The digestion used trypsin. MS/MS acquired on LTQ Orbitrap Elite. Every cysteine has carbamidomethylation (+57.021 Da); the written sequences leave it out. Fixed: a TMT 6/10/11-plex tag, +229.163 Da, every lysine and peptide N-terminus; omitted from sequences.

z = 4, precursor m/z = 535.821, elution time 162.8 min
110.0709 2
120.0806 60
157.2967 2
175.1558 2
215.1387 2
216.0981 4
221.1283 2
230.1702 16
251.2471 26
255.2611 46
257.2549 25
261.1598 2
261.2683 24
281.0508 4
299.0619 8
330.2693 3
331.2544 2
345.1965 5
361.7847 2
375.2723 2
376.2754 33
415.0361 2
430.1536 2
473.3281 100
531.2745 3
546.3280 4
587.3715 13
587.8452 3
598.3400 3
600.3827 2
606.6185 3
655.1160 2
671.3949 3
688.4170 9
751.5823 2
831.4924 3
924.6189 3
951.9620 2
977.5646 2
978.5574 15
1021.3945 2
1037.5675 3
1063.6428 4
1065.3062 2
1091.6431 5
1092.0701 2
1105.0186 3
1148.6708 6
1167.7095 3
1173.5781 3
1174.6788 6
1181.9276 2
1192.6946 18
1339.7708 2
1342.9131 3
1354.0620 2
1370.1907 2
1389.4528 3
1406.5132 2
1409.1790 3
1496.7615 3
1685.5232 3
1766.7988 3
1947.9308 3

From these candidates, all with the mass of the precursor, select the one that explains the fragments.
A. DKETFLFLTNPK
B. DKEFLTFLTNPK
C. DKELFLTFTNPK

Best fit: B
Matched b and y fragment ions: 8 for A, 11 for B and 8 for C.

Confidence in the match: 99%
Fragment annotation:
mz,ion
120.08,immonium F
215.14,internal-LT
216.10,internal-TN
230.17,intact tag
261.16,internal-FL
345.20,b1
376.28,y1
473.33,y2
546.33,b5++
587.37,y3
587.85,b6-H2O++
671.39,y4-NH3
688.42,y4
831.49,b3
978.56,b4
1091.64,b5
1174.68,b6-H2O
1192.69,b6
1339.77,b7